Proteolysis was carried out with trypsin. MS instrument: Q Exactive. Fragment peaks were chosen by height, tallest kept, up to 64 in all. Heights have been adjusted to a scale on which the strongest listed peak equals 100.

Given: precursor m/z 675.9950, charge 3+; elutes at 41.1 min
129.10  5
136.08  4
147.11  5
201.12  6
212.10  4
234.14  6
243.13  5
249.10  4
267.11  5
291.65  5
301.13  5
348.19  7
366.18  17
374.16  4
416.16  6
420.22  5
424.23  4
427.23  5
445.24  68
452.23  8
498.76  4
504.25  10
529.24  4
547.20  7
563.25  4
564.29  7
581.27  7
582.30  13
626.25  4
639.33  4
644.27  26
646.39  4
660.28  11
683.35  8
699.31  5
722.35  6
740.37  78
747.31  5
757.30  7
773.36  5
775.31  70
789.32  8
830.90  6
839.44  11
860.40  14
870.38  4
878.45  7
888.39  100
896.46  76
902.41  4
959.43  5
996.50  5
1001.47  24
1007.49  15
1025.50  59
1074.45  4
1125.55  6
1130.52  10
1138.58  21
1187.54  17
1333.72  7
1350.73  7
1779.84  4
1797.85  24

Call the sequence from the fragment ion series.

The 3+ precursor ion, m/z 675.9950, has neutral mass 2024.963 Da.

The y series is read from the C-terminus and starts from water plus a proton (19.018):
y1 147.11: +128.09 = K
y2 234.14: +87.03 = S
y3 348.19: +114.05 = N
y4 445.24: +97.05 = P
y5 582.30: +137.06 = H
y6 683.35: +101.05 = T
y7 740.37: +57.02 = G
y8 839.44: +99.07 = V
y9 896.46: +57.02 = G
y10 1025.50: +129.04 = E
y11 1138.58: +113.08 = L/I
y ion 1797.85: +659.27 = a stretch of undetermined residues
From the last y ion up to MH+: 228.12 = possibly D + L/I, or E + V

We read the b series from the N-terminus, starting from a proton (1.007):
b ion 366.18: +365.17 = a stretch of undetermined residues
b ion 529.24: +163.06 = Y
b ion 644.27: +115.03 = D
b ion 775.31: +131.04 = M
b ion 888.39: +113.08 = L/I
b ion 1001.47: +113.08 = L/I
b ion 1130.52: +129.05 = E
b ion 1187.54: +57.02 = G

Joining the ladders at b 366.18 and y 1797.85: 137.05 = H

Partial sequence: [228.12 Da]HYDMLLEGVGTHPNSK. Read L as L or I.

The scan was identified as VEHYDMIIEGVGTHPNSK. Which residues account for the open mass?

Gap 228.12 -> VE (228.111)
The whole peptide comes to 2024.963 Da, against 2024.963 measured.

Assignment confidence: 99%
Ion assignments: y1-H2O = 129.10 | imm(Y) = 136.08 | y1 = 147.11 | a2 = 201.12 | internal PN = 212.10 | y2 = 234.14 | internal IE = 243.13 | internal EH-H2O = 249.10 | internal EH = 267.11 | y5^2+ = 291.65 | internal HY = 301.13 | y3 = 348.19 | b3 = 366.18 | internal HYD = 416.16 | y8^2+ = 420.22 | y4-H2O = 427.23 | y4 = 445.24 | y10-H2O^2+ = 504.25 | b4 = 529.24 | internal HYDM = 547.20 | y5-H2O = 564.29 | y5 = 582.30 | b5-H2O = 626.25 | b5 = 644.27 | y6 = 683.35 | y7-H2O = 722.35 | y7 = 740.37 | a6 = 747.31 | b6-H2O = 757.30 | b6 = 775.31 | y15^2+ = 830.90 | y8 = 839.44 | a7 = 860.40 | b7-H2O = 870.38 | y9-H2O = 878.45 | b7 = 888.39 | y9 = 896.46 | b8 = 1001.47 | y10-H2O = 1007.49 | y10 = 1025.50 | b9 = 1130.52 | y11 = 1138.58 | b10 = 1187.54 | y16-H2O = 1779.84 | y16 = 1797.85